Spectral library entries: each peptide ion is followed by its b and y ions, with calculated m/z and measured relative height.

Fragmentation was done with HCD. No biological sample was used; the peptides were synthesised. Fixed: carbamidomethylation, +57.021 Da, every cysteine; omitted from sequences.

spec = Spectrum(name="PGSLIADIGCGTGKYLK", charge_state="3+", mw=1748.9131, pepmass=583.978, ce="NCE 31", moz=[654.346, 983.498, 147.113, 766.446, 355.198, 548.795, 641.827, 242.114, 698.369, 155.081, 468.282, 826.937, 492.253, 984.482, 926.476, 463.742, 606.308, 608.377, 798.427, 709.424, 260.197, 1282.646, 423.260, 539.319, 1211.609, 754.911, 824.451, 1096.582, 383.727, 802.411, 745.869], y=[100, 74, 57, 47, 45, 43, 43, 40, 40, 38, 38, 38, 32, 32, 30, 21, 19, 19, 19, 17, 15, 15, 13, 13, 13, 11, 11, 11, 6, 6, 4], annotation=["b7", "y9", "y1", "y7", "b4", "y10++", "y12++", "b3", "y13++", "b2", "b5", "y16++", "y9++", "b10", "y8", "y8++", "y11++", "y5", "y15++", "y6", "y2", "y12", "y3", "b6", "y11", "y14++", "b9", "y10", "y7++", "b16++", "b15++"])

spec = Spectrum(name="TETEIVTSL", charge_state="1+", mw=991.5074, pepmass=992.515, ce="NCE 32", moz=[461.188, 231.098, 574.272, 332.145, 219.134], y=[100, 79, 38, 29, 9], annotation=["b4", "b2", "b5", "b3", "y2"])

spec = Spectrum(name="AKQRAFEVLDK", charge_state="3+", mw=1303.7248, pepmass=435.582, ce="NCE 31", moz=[553.304, 147.113, 262.140, 617.351, 375.224, 465.761, 831.447, 416.227, 200.139, 474.292, 702.405, 579.817, 930.516, 489.274, 603.335, 242.653, 522.303], y=[100, 30, 27, 23, 16, 13, 13, 11, 10, 10, 9, 8, 8, 7, 7, 4, 4], annotation=["y9++", "y1", "y2", "y10++", "y3", "b8++", "b7", "b7++", "b2", "y4", "b6", "b10++", "b8", "y8++", "y5", "b4++", "b9++"])

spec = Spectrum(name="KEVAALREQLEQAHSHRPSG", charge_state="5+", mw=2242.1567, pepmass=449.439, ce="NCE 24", moz=[513.291, 488.739, 553.260, 605.978, 582.299, 569.833, 357.213, 428.250, 424.710, 544.605, 499.287, 389.191, 609.802, 629.658, 640.316, 634.354, 258.145, 260.124, 342.529, 416.225, 369.176, 384.740, 406.871, 423.238, 777.375, 163.071], y=[100, 65, 63, 57, 47, 40, 26, 25, 21, 18, 16, 11, 9, 9, 8, 6, 5, 4, 3, 3, 2, 2, 2, 2, 2, 1], annotation=["b9++", "y9++", "y10++", "y16+++", "y15+++", "b10++", "b3", "b4", "y8++", "y14+++", "b5", "y7++", "y11++", "y17+++", "y6", "b11++", "b2", "y3", "b9+++", "y4", "y10+++", "b7++", "y11+++", "b11+++", "y7", "y2"])

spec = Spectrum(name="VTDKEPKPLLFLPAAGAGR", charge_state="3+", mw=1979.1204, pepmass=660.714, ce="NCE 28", moz=[599.326, 300.167, 691.408, 859.478, 712.410, 201.123, 573.288, 431.236, 502.273, 1381.809, 634.866, 1182.699, 360.199, 972.562, 356.709, 444.245, 561.332, 591.853, 704.427, 890.509, 1268.725, 798.436, 1121.656, 670.341, 775.453, 832.996, 1008.572], y=[100, 34, 14, 13, 10, 9, 9, 7, 7, 7, 6, 5, 4, 4, 3, 3, 3, 3, 3, 3, 3, 2, 2, 1, 1, 1, 1], annotation=["y7", "y7++", "b12++", "y9", "y8", "b2", "b5", "y5", "y6", "b12", "b11++", "y12", "y4", "y10", "y8++", "b4", "b10++", "y12++", "y14++", "y17++", "b11", "b7", "b10", "b6", "b14++", "y16++", "b9"])

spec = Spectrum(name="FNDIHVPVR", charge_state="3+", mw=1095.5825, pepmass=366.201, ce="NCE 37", moz=[371.240, 175.119, 470.309, 607.367, 304.187, 377.146, 274.187, 262.119, 186.124, 720.452], y=[100, 49, 46, 29, 15, 12, 7, 5, 3, 3], annotation=["y3", "y1", "y4", "y5", "y5++", "b3", "y2", "b2", "y3++", "y6"])

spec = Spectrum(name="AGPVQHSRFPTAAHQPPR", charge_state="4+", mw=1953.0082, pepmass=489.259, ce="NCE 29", moz=[369.224, 609.324, 576.973, 628.331, 543.950, 501.264, 497.283, 453.246, 486.585, 660.844, 129.066, 751.392, 175.119, 317.675, 625.325, 729.373, 815.422, 487.762, 529.271, 634.342, 226.119, 455.578, 561.296, 682.863, 185.116, 272.172, 325.187, 353.193, 590.305, 388.712, 539.283, 589.807, 677.337, 864.956, 793.403], y=[100, 79, 62, 59, 46, 38, 33, 31, 26, 23, 21, 21, 18, 18, 18, 18, 15, 13, 13, 13, 10, 10, 10, 10, 8, 8, 8, 8, 8, 5, 5, 5, 5, 5, 3], annotation=["y3", "y16+++", "y15+++", "y17+++", "y14+++", "y13+++", "y4", "b5", "b14+++", "b13++", "b2", "y13++", "y1", "y5++", "b12++", "b14++", "y14++", "y9++", "b15+++", "y5", "b3", "y12+++", "y10++", "y12++", "y3++", "y2", "b4", "y6++", "b6", "y7++", "b10++", "b11++", "b7", "y15++", "b15++"])

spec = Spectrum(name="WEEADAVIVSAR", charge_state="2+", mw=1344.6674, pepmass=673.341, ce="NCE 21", moz=[1030.553, 316.129, 545.341, 901.510, 715.446, 333.188, 644.409, 830.473, 445.172, 432.257, 1159.595, 516.209, 801.341, 914.425, 631.236, 702.273, 1013.494, 175.119, 246.156], y=[100, 67, 54, 46, 39, 33, 33, 30, 28, 26, 17, 15, 15, 15, 13, 13, 11, 9, 9], annotation=["y10", "b2", "y5", "y9", "y7", "y3", "y6", "y8", "b3", "y4", "y11", "b4", "b7", "b8", "b5", "b6", "b9", "y1", "y2"])

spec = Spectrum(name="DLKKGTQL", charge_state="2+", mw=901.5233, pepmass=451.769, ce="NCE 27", moz=[394.255, 674.420, 229.118, 546.325, 337.713, 386.222, 132.102, 771.436, 643.377, 260.160, 485.308, 542.330, 357.213, 361.208, 418.230], y=[100, 55, 23, 21, 18, 12, 10, 8, 5, 4, 3, 2, 1, 1, 1], annotation=["y7++", "y6", "b2", "y5", "y6++", "b7++", "y1", "b7", "b6", "y2", "b4", "b5", "b3", "y3", "y4"])

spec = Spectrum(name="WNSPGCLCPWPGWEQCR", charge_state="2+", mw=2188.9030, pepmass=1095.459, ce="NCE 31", moz=[932.404, 1215.536, 901.882, 1375.567, 945.398, 301.130, 1488.651, 463.208, 592.251, 835.352, 975.381, 1118.484, 175.119, 388.162, 815.350, 335.150, 688.287, 778.330], y=[100, 75, 40, 28, 17, 9, 9, 8, 8, 4, 4, 4, 3, 3, 3, 2, 2, 2], annotation=["y7", "y9", "y14++", "y10", "y15++", "b2", "y11", "y3", "y4", "y6", "b8", "y8", "y1", "b3", "b7", "y2", "y10++", "y5"])

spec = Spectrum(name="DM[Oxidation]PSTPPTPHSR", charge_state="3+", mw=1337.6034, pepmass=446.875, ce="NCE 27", moz=[396.212, 791.416, 496.263, 694.363, 263.070, 538.778, 446.735, 248.635, 979.496, 892.464, 347.685, 597.310, 262.151, 399.210, 175.119, 490.251, 548.202, 612.296], y=[100, 37, 30, 29, 24, 24, 14, 10, 8, 7, 6, 6, 3, 3, 2, 2, 2, 1], annotation=["y7++", "y7", "y4", "y6", "b2", "y10++", "y8++", "y4++", "y9", "y8", "y6++", "y5", "y2", "y3", "y1", "y9++", "b5", "y11++"])